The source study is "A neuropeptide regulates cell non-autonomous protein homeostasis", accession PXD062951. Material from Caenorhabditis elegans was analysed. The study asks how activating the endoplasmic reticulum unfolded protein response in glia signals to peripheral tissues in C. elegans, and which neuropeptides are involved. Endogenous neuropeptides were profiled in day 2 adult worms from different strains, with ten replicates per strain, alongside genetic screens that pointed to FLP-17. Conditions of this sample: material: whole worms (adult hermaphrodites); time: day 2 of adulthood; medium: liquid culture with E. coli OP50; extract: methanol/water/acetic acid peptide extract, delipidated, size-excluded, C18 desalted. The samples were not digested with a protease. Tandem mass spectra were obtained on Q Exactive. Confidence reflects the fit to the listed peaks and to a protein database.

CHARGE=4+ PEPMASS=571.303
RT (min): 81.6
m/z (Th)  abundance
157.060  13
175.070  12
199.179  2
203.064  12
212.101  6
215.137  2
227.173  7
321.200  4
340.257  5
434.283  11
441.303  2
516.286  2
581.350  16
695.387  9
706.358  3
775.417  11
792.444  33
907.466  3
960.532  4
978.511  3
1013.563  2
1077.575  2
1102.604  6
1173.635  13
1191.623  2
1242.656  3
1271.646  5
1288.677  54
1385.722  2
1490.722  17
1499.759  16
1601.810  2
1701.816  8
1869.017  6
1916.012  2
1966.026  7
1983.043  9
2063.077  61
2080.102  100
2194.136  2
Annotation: a2 = 175.070; b2 = 203.064; internal-PN = 212.101; y2 = 321.200; y3 = 434.283; y4 = 581.350; y5 = 695.387; y6-NH3 = 775.417; y6 = 792.444; y7 = 907.466; y8 = 978.511; y12-NH3 = 1288.677; b14 = 1490.722; b16 = 1701.816; y16 = 1869.017; y17-NH3 = 1966.026; y17 = 1983.043; y18-NH3 = 2063.077; y18 = 2080.102
Sequences that fit:
  SDPNFLRFGKAAADPNFLRF-[-0.9840] (99%)
Elemental formula: C106H156N30O27
Monoisotopic mass: 2281.1756 Da
Matched intensity: 79%
Cleavages seen: 10 of 19
Protein match: FMRFamide-like neuropeptides 1 (flp-1, P41855)
Residues: 123-142
Protein's organism: Caenorhabditis elegans
Precursor neutral mass: 2281.183 Da
Stretches of unproven order: S1-D2, F5-A12, R19-F20